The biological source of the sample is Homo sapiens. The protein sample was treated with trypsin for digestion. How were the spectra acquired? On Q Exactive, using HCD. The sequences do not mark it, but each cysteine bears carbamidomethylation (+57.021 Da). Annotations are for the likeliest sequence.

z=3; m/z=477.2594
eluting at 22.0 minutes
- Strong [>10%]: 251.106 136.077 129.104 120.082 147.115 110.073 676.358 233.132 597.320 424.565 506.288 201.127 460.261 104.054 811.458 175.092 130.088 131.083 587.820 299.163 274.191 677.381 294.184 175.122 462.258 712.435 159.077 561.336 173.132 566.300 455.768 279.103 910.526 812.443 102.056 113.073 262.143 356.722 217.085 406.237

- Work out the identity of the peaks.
  102.056 E immonium; 110.073 H immonium; 131.083 a2+; 136.077 Y immonium; 159.077 b2+; 175.122 y1+; 274.191 y2+; 299.163 y5++; 406.237 y7++; 455.768 y8++; 460.261 y4+; 506.288 y9++; 587.820 y10++; 597.320 y5+; 811.458 y7+; 910.526 y8+

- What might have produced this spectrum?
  {"GTPYTVTLHGEVR": "secure, 99%"}